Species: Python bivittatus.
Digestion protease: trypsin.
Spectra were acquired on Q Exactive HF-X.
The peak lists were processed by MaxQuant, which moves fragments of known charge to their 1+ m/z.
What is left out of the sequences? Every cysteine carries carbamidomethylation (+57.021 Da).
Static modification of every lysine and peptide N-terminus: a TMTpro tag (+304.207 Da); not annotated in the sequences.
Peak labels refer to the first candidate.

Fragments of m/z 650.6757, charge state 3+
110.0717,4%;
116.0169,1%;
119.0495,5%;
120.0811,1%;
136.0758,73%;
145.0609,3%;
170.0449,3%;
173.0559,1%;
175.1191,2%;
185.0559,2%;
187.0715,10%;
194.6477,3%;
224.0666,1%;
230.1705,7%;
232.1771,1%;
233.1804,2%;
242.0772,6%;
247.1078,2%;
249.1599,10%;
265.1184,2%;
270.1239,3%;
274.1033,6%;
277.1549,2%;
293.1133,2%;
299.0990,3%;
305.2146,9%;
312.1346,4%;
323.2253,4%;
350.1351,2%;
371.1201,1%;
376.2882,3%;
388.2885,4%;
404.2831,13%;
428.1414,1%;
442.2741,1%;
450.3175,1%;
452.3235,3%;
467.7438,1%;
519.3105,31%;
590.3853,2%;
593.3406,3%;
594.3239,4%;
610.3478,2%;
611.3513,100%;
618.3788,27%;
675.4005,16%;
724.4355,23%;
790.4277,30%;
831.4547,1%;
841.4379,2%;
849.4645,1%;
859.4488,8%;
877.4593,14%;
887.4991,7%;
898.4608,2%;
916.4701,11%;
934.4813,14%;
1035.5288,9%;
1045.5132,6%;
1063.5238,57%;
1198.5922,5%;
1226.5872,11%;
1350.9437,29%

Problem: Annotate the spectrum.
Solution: 611.35 -> y2+, 724.44 -> y3+, 887.50 -> y4+, 404.28 -> b1+, 519.31 -> b2+, 618.38 -> b3+, 675.40 -> b4+, 790.43 -> b5+, 877.46 -> b6+, 934.48 -> b7+, 1063.52 -> b8+, 1226.59 -> b9+, 593.34 -> y2-H2O+, 594.32 -> y2-NH3+, 859.45 -> b6-H2O+, 916.47 -> b7-H2O+, 1045.51 -> b8-H2O+, 376.29 -> a1+, 590.39 -> a3+, 849.46 -> a6+, 1035.53 -> a8+, 1198.59 -> a9+, 145.06 -> int. SG, 173.06 -> int. GD, 187.07 -> int. GE, 249.16 -> int. YI-CO, 265.12 -> int. EY-CO, 274.10 -> int. SGE, 277.15 -> int. YI, 293.11 -> int. EY, 350.14 -> int. GEY, 136.08 -> Y immonium, 305.21 -> cleaved tag

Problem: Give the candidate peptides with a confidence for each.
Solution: {"VDVGDSGEYICK": 0.99}